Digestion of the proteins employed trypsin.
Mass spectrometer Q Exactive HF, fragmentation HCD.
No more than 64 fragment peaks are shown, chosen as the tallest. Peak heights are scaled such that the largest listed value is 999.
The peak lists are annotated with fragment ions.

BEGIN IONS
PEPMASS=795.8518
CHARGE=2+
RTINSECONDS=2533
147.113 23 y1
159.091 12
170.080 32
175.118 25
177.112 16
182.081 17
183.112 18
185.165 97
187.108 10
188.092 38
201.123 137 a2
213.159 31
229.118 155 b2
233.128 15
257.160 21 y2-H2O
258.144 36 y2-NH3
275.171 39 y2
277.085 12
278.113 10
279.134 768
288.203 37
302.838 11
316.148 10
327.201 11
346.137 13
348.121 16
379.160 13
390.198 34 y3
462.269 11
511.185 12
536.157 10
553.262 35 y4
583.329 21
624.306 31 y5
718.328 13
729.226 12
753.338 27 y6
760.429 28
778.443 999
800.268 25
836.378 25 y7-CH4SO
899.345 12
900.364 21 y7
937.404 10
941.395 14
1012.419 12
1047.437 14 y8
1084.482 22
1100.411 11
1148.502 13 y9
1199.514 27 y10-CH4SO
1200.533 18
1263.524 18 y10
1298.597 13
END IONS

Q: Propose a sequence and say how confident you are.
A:
#1 VEVDTFM[Oxidation]EAYDQK (very strong)

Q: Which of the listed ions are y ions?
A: y1, y2, y3, y4, y5, y6, y7, y8, y9 and y10.

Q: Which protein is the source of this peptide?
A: Ribosomal RNA-processing protein 7 homolog A (RRP7A, Q9Y3A4), residues 171 to 183.

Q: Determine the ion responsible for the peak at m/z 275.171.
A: m/z 275.171, ion y2, the last 2 residues (QK), charge 1+.

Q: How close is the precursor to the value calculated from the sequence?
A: The m/z should be 795.8532 in theory, so the error is -1.8 ppm.